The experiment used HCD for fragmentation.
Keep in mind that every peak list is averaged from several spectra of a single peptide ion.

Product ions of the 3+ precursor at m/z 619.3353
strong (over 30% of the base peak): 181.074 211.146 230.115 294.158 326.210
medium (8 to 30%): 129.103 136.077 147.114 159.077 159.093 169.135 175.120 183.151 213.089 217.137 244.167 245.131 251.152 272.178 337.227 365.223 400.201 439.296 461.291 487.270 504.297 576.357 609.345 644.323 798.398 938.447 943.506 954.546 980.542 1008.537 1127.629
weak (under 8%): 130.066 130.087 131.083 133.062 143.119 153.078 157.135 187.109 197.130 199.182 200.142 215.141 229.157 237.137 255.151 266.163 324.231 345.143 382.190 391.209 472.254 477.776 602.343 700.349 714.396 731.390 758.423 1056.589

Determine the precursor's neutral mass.
M = (m/z − 1.00728) × 3 = 1854.984 Da.

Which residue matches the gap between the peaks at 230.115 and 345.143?
The gap equals 115.028 and corresponds to aspartate (D), which has a residue mass of 115.027.

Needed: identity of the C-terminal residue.
Lysine, i.e. K.

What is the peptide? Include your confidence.
* TGADTLAVAIGTAHGIYPK: confident

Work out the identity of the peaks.
b3 230.115
b2 159.077
y1-H2O 129.103
y9 943.506
immonium Y 136.077
y2 244.167
y1 147.114
y11 1127.629
y10 1056.589
a2 131.083
b4 345.143
y1-NH3 130.087
y9 2+ 472.254
y6 714.396

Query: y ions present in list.
y1, y2, y6, y9, y10 and y11.

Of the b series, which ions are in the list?
b2, b3 and b4.

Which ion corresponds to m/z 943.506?
The ion y9 accounts for m/z 943.506: the last 9 residues (GTAHGIYPK), charge 1+.